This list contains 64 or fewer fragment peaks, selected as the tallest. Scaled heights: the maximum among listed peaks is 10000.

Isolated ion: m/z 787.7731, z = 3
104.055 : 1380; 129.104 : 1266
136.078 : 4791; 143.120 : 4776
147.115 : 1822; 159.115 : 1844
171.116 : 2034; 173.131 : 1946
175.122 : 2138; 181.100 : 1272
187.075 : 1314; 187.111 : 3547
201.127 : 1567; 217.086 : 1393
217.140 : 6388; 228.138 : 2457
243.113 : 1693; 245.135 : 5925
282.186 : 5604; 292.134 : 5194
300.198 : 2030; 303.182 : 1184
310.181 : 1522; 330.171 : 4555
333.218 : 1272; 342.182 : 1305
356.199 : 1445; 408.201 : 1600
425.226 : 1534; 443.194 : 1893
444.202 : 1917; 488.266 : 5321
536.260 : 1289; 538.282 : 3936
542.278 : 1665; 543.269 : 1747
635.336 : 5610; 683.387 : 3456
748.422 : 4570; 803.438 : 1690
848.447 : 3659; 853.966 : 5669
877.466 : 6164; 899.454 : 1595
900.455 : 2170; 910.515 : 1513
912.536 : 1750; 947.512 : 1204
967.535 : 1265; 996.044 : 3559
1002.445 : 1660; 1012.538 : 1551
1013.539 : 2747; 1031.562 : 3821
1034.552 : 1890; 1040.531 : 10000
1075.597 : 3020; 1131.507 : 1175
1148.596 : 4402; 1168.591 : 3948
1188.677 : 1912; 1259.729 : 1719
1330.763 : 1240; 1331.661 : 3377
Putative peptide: VSIAGNITSSTAALYTKPYLYK
Estimated confidence: 99%
Mods: none
Theoretical neutral mass: 2360.2628 Da
Precursor mass error: +14.7 ppm
Intensity explained: 33%
Peak identities: 853.966 = y15^2; 282.186 = b3-H2O; 136.078 = immonium Y; 1031.562 = y19^2; 996.044 = y18^2; 187.111 = b2; 683.387 = y5; 1075.597 = y8; 1013.539 = b11-H2O; 300.198 = b3; 1188.677 = y9; 159.115 = a2; 147.115 = y1; 912.536 = y7; 1259.729 = y10; 243.113 = AGN internal; 803.438 = y14^2; 310.181 = y2; 910.515 = y16^2; 356.199 = IAGN internal; 129.104 = y1-H2O; 967.535 = y17^2; 1330.763 = y11
Likely interfering peptide: MLYQYELFGQQR (2+), giving 175.122 = y1; 245.135 = b2; 303.182 = y2; 408.201 = b3; 488.266 = y4; 536.260 = b4; 635.336 = y5; 748.422 = y6; 877.466 = y7; 1040.531 = y8; 1168.591 = y9; 1331.661 = y10

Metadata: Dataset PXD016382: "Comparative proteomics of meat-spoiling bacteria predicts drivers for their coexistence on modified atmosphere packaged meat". For digestion, trypsin was used. Instrument used: Q Exactive HF-X. Fragmentation used: HCD.